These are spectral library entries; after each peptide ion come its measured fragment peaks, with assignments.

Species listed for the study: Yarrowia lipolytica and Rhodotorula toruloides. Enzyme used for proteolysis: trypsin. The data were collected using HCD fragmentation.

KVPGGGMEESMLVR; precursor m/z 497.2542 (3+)
129.102 / 62;
136.075 / 15;
175.118 / 23 y1;
183.149 / 6;
191.084 / 6;
203.102 / 7;
228.170 / 19 b2;
269.124 / 14 int. PGGG;
274.187 / 31 y2;
324.167 / 7;
352.198 / 8;
387.271 / 64 y3;
400.165 / 23 int. PGGGM;
443.206 / 7 b9++;
468.292 / 7;
471.292 / 12;
479.262 / 9 b6-NH3;
518.312 / 45 y4;
529.208 / 27 int. PGGGME;
584.375 / 6;
599.332 / 7 a7;
605.344 / 100 y5;
613.785 / 6;
622.791 / 29 y12-H2O++;
627.328 / 30 b7;
631.796 / 50 y12++;
658.249 / 22;
685.424 / 12;
716.374 / 15 y6-H2O;
734.386 / 75 y6;
745.283 / 7;
756.370 / 28 b8;
827.406 / 6;
845.415 / 19 y7-H2O;
863.427 / 37 y7;
885.411 / 15 b9;
954.430 / 9 b10-H2O;
972.442 / 12 b10;
1103.487 / 6 b11;
1165.530 / 7 y11
Confidence: confident

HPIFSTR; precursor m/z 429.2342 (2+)
110.070 / 62 imm H;
110.079 / 2;
110.084 / 1;
136.075 / 1;
138.065 / 2;
158.091 / 2 y1-NH3;
175.118 / 6 y1;
183.148 / 15 int. PI-CO;
211.143 / 7 int. PI;
235.118 / 19 b2;
244.164 / 4;
245.167 / 5;
259.140 / 2 y2-NH3;
330.191 / 8 b3-H2O;
346.170 / 1 y3-NH3;
348.202 / 1 b3;
350.794 / 1;
350.891 / 2;
358.213 / 1 int. PIF;
360.704 / 35 y6++;
363.198 / 5 y3;
368.805 / 4;
368.902 / 9;
398.217 / 1;
420.229 / 100 precursor-H2O++;
493.239 / 2 y4-NH3;
510.266 / 36 y4;
561.329 / 1;
564.291 / 1 b5-H2O;
623.350 / 28 y5;
665.337 / 1 b6-H2O;
683.350 / 1 b6;
702.390 / 2 y6-H2O;
703.374 / 2 y6-NH3;
720.403 / 91 y6
Confidence: confident